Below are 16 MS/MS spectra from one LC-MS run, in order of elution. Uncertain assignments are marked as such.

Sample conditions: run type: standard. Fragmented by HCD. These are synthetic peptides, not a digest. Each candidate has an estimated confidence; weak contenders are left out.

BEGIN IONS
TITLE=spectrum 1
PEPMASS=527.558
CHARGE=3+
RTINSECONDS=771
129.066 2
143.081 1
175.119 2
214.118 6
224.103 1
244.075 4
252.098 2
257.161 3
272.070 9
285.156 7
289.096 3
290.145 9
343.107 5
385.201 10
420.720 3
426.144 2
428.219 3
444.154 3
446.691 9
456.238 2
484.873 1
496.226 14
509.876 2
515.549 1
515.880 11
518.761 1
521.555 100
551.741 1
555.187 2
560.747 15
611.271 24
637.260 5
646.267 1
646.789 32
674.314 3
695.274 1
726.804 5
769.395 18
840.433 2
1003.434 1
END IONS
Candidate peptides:
  QC[Carbamidomethyl]ATEVSREDDDR, probability 99%
PTMs: carbamidomethylation on C2; Molecular formula: C59H97N21O28S; Matched intensity: 72%; Observed mass: 1579.652 Da; Order not shown by the fragments: S7-D11
Assignments: 175.119 -> y1 | 272.070 -> b2-NH3 | 289.096 -> b2 | 290.145 -> y2 | 343.107 -> b3-NH3 | 444.154 -> b4-NH3 | 446.691 -> y7++ | 484.873 -> y12+++ | 496.226 -> y8++ | 521.555 -> parent-H2O+++ | 551.741 -> y9-H2O++ | 560.747 -> y9++ | 611.271 -> y10++ | 637.260 -> b11-H2O++ | 646.267 -> b11++ | 646.789 -> y11++ | 726.804 -> y12++

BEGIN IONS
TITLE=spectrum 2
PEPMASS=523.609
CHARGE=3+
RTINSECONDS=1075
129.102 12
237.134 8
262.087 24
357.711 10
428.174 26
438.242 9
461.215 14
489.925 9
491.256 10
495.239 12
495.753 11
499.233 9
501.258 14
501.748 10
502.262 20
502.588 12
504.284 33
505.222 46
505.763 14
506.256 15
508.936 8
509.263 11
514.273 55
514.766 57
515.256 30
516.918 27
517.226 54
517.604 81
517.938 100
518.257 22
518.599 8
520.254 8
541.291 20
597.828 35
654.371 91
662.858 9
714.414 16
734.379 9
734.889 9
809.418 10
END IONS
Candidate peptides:
  TC[Carbamidomethyl]LIAHQRFHTGK, probability 90%
PTMs: carbamidomethylation on C2; Molecular formula: C68H109N23O18S; Matched intensity: 40%; Observed mass: 1567.805 Da; Order not shown by the fragments: H6-K13
Assignments: 129.102 -> y1-H2O | 262.087 -> b2 | 489.925 -> y12+++ | 505.763 -> y8++ | 517.604 -> parent-H2O+++ | 517.938 -> parent-NH3+++ | 541.291 -> y9++ | 597.828 -> y10++ | 654.371 -> y11++ | 734.379 -> y12++

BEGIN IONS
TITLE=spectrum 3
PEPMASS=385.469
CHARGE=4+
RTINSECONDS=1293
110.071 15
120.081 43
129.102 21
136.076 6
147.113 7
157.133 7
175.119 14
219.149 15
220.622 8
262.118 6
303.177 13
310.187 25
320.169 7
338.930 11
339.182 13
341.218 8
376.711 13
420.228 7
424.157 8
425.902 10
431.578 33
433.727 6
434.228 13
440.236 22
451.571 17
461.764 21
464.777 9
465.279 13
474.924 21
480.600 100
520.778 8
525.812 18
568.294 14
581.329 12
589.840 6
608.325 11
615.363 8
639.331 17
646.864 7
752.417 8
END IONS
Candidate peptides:
  VFNQKGILAQHQR, probability 99%
PTMs: none; Molecular formula: C68H111N23O18; Matched intensity: 63%; Observed mass: 1537.847 Da; Order not shown by the fragments: G6-I7
Assignments: 110.071 -> immonium H | 120.081 -> immonium F | 175.119 -> y1 | 219.149 -> a2 | 220.622 -> y3++ | 262.118 -> internal-FN | 303.177 -> y2 | 320.169 -> y5++ | 376.711 -> y6++ | 431.578 -> y11+++ | 440.236 -> y3 | 461.764 -> y8++ | 480.600 -> y12+++ | 525.812 -> y9++ | 568.294 -> y4 | 581.329 -> y10-NH3++ | 589.840 -> y10++ | 639.331 -> y5 | 646.864 -> y11++ | 752.417 -> y6

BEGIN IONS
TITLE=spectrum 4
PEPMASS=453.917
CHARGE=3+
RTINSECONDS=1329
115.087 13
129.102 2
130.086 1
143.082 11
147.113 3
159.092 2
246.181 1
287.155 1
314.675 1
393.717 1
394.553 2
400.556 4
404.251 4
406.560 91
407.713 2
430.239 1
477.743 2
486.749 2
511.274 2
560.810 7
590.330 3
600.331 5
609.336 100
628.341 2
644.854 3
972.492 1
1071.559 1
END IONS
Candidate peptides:
  AAPVRSSTWGTVK, probability 99%
PTMs: none; Molecular formula: C60H98N18O18; Matched intensity: 94%; Observed mass: 1358.729 Da; Order not shown by the fragments: R5-T8, G10-T11
Assignments: 115.087 -> a2 | 129.102 -> y1-H2O | 130.086 -> y1-NH3 | 143.082 -> b2 | 147.113 -> y1 | 159.092 -> immonium W | 246.181 -> y2 | 287.155 -> y5-NH3++ | 404.251 -> y4 | 406.560 -> y11+++ | 430.239 -> y12+++ | 511.274 -> y9++ | 560.810 -> y10++ | 590.330 -> y5 | 600.331 -> y11-H2O++ | 609.336 -> y11++ | 628.341 -> internal-PVRSST | 644.854 -> y12++

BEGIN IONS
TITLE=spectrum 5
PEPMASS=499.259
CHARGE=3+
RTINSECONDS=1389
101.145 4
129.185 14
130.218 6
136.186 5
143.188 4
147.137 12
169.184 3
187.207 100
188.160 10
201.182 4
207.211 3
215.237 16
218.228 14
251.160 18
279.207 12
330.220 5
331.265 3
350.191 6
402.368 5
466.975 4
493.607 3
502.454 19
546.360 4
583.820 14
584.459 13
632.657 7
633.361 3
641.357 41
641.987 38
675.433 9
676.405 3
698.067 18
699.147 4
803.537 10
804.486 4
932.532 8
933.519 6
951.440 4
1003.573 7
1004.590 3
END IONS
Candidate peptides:
  TLDYAEKENTIAK, probability 60%
Observed mass: 1494.755 Da
Assignments: none made

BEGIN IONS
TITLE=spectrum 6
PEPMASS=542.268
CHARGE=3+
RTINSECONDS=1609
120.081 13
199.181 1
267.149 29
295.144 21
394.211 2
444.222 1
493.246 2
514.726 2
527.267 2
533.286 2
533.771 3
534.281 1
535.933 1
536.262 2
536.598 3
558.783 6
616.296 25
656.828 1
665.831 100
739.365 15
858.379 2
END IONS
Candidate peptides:
  FFVDSC[Carbamidomethyl]TLKSHQR, probability 90%
PTMs: carbamidomethylation on C6; Molecular formula: C71H109N21O21S; Matched intensity: 95%; Observed mass: 1623.782 Da; Order not shown by the fragments: S5-K9, S10-R13
Assignments: 120.081 -> immonium F | 267.149 -> a2 | 295.144 -> b2 | 394.211 -> b3 | 444.222 -> y11+++ | 493.246 -> y12+++ | 527.267 -> y4 | 536.262 -> parent-H2O+++ | 536.598 -> parent-NH3+++ | 558.783 -> y9++ | 616.296 -> y10++ | 656.828 -> y11-H2O++ | 665.831 -> y11++ | 739.365 -> y12++

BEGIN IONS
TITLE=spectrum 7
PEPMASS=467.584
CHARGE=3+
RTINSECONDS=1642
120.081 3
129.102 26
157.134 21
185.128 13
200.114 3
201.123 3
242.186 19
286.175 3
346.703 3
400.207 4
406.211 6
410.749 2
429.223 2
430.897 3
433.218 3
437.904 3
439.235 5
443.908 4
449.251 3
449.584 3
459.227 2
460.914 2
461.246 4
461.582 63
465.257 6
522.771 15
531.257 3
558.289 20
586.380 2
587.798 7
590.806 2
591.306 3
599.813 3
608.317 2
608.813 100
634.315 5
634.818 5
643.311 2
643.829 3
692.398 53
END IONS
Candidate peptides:
  ALTADAQGRVGWR, probability 90%
PTMs: none; Molecular formula: C60H97N21O18; Matched intensity: 59%; Observed mass: 1399.730 Da; Order not shown by the fragments: A6-R13
Assignments: 157.134 -> a2 | 185.128 -> b2 | 286.175 -> b3 | 400.207 -> y3-H2O | 406.211 -> y11+++ | 443.908 -> y12+++ | 461.582 -> parent-H2O+++ | 465.257 -> y8++ | 522.771 -> y9++ | 558.289 -> y10++ | 599.813 -> y11-H2O++ | 608.813 -> y11++

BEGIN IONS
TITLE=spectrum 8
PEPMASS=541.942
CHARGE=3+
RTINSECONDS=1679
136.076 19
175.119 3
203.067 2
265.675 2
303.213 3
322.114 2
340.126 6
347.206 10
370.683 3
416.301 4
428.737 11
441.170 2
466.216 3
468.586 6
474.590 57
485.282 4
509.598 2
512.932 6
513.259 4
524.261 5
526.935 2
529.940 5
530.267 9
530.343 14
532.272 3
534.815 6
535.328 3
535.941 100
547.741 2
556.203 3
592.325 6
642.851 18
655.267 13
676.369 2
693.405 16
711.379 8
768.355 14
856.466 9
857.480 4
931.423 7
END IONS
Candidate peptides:
  SDHTDVLYYNIKR, probability 99%
PTMs: none; Molecular formula: C72H110N20O23; Matched intensity: 89%; Observed mass: 1622.804 Da; Order not shown by the fragments: none
Assignments: 136.076 -> immonium Y | 175.119 -> y1 | 203.067 -> b2 | 265.675 -> y4++ | 303.213 -> y2 | 322.114 -> b3-H2O | 340.126 -> b3 | 347.206 -> y5++ | 416.301 -> y3 | 428.737 -> y6++ | 441.170 -> b4 | 466.216 -> b8++ | 474.590 -> y11+++ | 485.282 -> y7++ | 512.932 -> y12+++ | 530.343 -> y4 | 534.815 -> y8++ | 535.941 -> parent-H2O+++ | 547.741 -> b9++ | 556.203 -> b5 | 592.325 -> y9++ | 642.851 -> y10++ | 655.267 -> b6 | 676.369 -> y5-NH3 | 693.405 -> y5 | 711.379 -> y11++ | 768.355 -> b7 | 856.466 -> y6 | 931.423 -> b8

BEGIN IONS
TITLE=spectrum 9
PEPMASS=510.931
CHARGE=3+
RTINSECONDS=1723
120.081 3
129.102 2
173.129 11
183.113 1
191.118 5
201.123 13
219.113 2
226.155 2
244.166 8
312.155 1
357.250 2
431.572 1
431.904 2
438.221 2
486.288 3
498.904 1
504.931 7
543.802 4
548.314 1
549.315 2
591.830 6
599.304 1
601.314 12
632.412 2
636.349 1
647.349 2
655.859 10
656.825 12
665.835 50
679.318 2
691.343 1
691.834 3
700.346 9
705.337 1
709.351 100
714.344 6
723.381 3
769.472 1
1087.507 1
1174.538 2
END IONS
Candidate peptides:
  LSEDDTTHFKLPK, probability 99%
PTMs: none; Molecular formula: C68H107N17O23; Matched intensity: 82%; Observed mass: 1529.771 Da; Order not shown by the fragments: F9-K10, P12-K13
Assignments: 120.081 -> immonium F | 129.102 -> y1-H2O | 173.129 -> a2 | 183.113 -> b2-H2O | 201.123 -> b2 | 226.155 -> y2-H2O | 244.166 -> y2 | 312.155 -> b3-H2O | 357.250 -> y3 | 486.288 -> y8++ | 504.931 -> parent-H2O+++ | 543.802 -> y9++ | 601.314 -> y10++ | 632.412 -> y5 | 656.825 -> y11-H2O++ | 665.835 -> y11++ | 700.346 -> y12-H2O++ | 709.351 -> y12++ | 769.472 -> y6 | 1174.538 -> b10

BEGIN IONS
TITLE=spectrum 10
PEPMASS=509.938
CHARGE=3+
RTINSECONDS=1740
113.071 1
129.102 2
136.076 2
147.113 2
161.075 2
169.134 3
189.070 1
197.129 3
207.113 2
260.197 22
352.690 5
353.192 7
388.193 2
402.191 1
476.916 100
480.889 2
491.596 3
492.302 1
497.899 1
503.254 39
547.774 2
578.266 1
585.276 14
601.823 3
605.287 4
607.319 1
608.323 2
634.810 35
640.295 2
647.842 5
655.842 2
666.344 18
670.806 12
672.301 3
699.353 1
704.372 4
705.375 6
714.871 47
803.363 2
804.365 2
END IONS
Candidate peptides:
  VPEERLQDSVDLK, probability 90%
PTMs: none; Molecular formula: C65H110N18O24; Matched intensity: 64%; Observed mass: 1526.792 Da; Order not shown by the fragments: E4-D11
Assignments: 129.102 -> y1-H2O | 147.113 -> y1 | 169.134 -> a2 | 197.129 -> b2 | 260.197 -> y2 | 476.916 -> y12+++ | 601.823 -> y10++ | 634.810 -> b11++ | 666.344 -> y11++ | 714.871 -> y12++

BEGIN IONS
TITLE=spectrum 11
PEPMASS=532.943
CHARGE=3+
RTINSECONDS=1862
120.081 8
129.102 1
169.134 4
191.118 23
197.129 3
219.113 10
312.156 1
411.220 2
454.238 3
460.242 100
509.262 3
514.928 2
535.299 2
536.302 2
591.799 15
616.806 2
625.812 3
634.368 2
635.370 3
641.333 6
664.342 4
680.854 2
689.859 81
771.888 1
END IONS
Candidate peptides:
  AFPVYSSYLRHEK, probability 90%
PTMs: none; Molecular formula: C75H109N19O20; Matched intensity: 91%; Observed mass: 1595.807 Da; Order not shown by the fragments: Y5-K13
Assignments: 120.081 -> immonium F | 129.102 -> y1-H2O | 169.134 -> internal-PV-CO | 191.118 -> a2 | 197.129 -> internal-PV | 219.113 -> b2 | 460.242 -> y11+++ | 509.262 -> y12+++ | 591.799 -> y9++ | 641.333 -> y10++ | 680.854 -> y11-H2O++ | 689.859 -> y11++

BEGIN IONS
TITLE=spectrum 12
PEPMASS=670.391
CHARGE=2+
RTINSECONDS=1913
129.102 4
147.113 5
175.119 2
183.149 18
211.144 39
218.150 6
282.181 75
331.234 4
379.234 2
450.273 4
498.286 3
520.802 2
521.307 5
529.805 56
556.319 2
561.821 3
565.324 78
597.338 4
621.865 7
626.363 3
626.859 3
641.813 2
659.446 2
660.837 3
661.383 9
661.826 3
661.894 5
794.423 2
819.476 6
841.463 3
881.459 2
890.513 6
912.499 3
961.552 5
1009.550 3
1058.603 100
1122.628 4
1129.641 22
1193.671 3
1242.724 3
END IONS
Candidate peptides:
  PLAPAAC[Carbamidomethyl]ISKIAK, probability 99%
PTMs: carbamidomethylation on C7; Molecular formula: C60H106N16O16S; Matched intensity: 94%; Observed mass: 1338.767 Da; Order not shown by the fragments: none
Assignments: 129.102 -> y1-H2O | 147.113 -> y1 | 183.149 -> a2 | 211.144 -> b2 | 218.150 -> y2 | 282.181 -> b3 | 331.234 -> y3 | 379.234 -> b4 | 450.273 -> b5 | 520.802 -> y10-H2O++ | 521.307 -> b6 | 529.805 -> y10++ | 556.319 -> y11-H2O++ | 561.821 -> b11++ | 565.324 -> y11++ | 597.338 -> b12++ | 621.865 -> y12++ | 659.446 -> y6 | 661.383 -> parent-H2O++ | 794.423 -> b8 | 819.476 -> y7 | 881.459 -> b9 | 890.513 -> y8 | 961.552 -> y9 | 1009.550 -> b10 | 1058.603 -> y10 | 1122.628 -> b11 | 1129.641 -> y11 | 1193.671 -> b12 | 1242.724 -> y12

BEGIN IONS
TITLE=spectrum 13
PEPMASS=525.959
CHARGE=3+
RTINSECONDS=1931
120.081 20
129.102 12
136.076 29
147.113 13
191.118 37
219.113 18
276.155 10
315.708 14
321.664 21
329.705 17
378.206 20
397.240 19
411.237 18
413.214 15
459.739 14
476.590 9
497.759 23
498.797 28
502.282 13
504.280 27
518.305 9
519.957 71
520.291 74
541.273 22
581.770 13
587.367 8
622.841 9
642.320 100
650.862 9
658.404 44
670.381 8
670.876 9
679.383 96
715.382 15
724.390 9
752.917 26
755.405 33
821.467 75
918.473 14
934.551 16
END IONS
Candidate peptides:
  AFIRVAYLTQHEK, probability 99%
PTMs: none; Molecular formula: C73H114N20O19; Matched intensity: 86%; Observed mass: 1574.855 Da; Order not shown by the fragments: R4-V5
Assignments: 120.081 -> immonium F | 129.102 -> y1-H2O | 136.076 -> immonium Y | 147.113 -> y1 | 191.118 -> a2 | 219.113 -> b2 | 276.155 -> y2 | 321.664 -> y5++ | 329.705 -> b6++ | 378.206 -> y6++ | 411.237 -> b7++ | 413.214 -> y3 | 459.739 -> y7++ | 502.282 -> y12+++ | 518.305 -> b9++ | 519.957 -> parent-H2O+++ | 520.291 -> parent-H2O+++ isotope | 541.273 -> y4 | 587.367 -> b5 | 622.841 -> y10++ | 642.320 -> y5 | 650.862 -> b11++ | 658.404 -> b6 | 670.381 -> y11-H2O++ | 670.876 -> y11-NH3++ | 679.383 -> y11++ | 715.382 -> b12++ | 752.917 -> y12++ | 755.405 -> y6 | 821.467 -> b7 | 918.473 -> y7 | 934.551 -> b8

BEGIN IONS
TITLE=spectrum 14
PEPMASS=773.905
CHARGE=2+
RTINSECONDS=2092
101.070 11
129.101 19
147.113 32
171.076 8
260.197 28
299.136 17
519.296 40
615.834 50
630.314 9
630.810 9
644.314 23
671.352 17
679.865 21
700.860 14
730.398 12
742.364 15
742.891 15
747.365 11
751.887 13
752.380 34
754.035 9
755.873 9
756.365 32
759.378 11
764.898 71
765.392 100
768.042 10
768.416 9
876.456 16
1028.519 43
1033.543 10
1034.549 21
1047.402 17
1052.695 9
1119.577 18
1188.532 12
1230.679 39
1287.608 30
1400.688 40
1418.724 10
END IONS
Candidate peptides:
  STQPVPRFDC[Carbamidomethyl]VLK, probability 99%
PTMs: carbamidomethylation on C10; Molecular formula: C68H111N19O20S; Matched intensity: 71%; Observed mass: 1545.795 Da; Order not shown by the fragments: P4-V5, P6-D9
Assignments: 101.070 -> immonium Q | 129.101 -> y1-H2O | 147.113 -> y1 | 171.076 -> b2-H2O | 260.197 -> y2 | 299.136 -> b3-H2O | 519.296 -> y4 | 615.834 -> y10++ | 644.314 -> b11++ | 671.352 -> y11-NH3++ | 679.865 -> y11++ | 700.860 -> b12++ | 730.398 -> y12++ | 764.898 -> parent-H2O++ | 765.392 -> parent-NH3++ | 1028.519 -> b9 | 1034.549 -> y8 | 1188.532 -> b10 | 1230.679 -> y10 | 1287.608 -> b11 | 1400.688 -> b12

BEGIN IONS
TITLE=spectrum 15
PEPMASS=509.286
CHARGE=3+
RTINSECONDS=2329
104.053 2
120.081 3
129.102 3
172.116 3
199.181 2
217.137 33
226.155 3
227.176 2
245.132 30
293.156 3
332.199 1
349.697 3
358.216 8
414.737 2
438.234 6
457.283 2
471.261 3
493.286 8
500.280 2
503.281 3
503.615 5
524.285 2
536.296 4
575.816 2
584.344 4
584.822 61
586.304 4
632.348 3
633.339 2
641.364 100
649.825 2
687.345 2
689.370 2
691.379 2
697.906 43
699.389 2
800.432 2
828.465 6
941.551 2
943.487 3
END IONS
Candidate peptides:
  MLLPKSSALFYQK, probability 99%
PTMs: none; Molecular formula: C72H116N16O18S; Matched intensity: 90%; Observed mass: 1524.836 Da; Order not shown by the fragments: S6-A8, Y11-K13
Assignments: 104.053 -> immonium M | 120.081 -> immonium F | 129.102 -> y1-H2O | 199.181 -> internal-LL-CO | 217.137 -> a2 | 226.155 -> internal-PK | 227.176 -> internal-LL | 245.132 -> b2 | 293.156 -> y4++ | 332.199 -> internal-ALF | 349.697 -> y5++ | 358.216 -> b3 | 414.737 -> b8++ | 438.234 -> y3 | 503.281 -> parent-H2O+++ | 503.615 -> parent-NH3+++ | 536.296 -> y9++ | 575.816 -> y10-H2O++ | 584.344 -> internal-PKSSAL | 584.822 -> y10++ | 641.364 -> y11++ | 697.906 -> y12++ | 828.465 -> b8 | 941.551 -> b9 | 943.487 -> y8

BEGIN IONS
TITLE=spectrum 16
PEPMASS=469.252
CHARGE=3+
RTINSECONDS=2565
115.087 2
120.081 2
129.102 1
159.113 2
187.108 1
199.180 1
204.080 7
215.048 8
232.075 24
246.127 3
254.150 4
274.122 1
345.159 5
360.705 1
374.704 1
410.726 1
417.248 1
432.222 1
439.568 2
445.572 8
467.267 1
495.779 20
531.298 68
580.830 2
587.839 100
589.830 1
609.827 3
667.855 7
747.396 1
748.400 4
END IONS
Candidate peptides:
  AC[Carbamidomethyl]IAGLMRSITGR, probability 99%
PTMs: carbamidomethylation on C2; Molecular formula: C57H104N20O17S2; Matched intensity: 86%; Observed mass: 1404.734 Da; Order not shown by the fragments: M7-R13
Assignments: 204.080 -> a2 | 232.075 -> b2 | 246.127 -> internal-C[Carbamidomethyl]I-CO | 274.122 -> internal-C[Carbamidomethyl]I | 345.159 -> b3 | 410.726 -> y7++ | 445.572 -> y12+++ | 467.267 -> y8++ | 495.779 -> y9++ | 531.298 -> y10++ | 587.839 -> y11++ | 667.855 -> y12++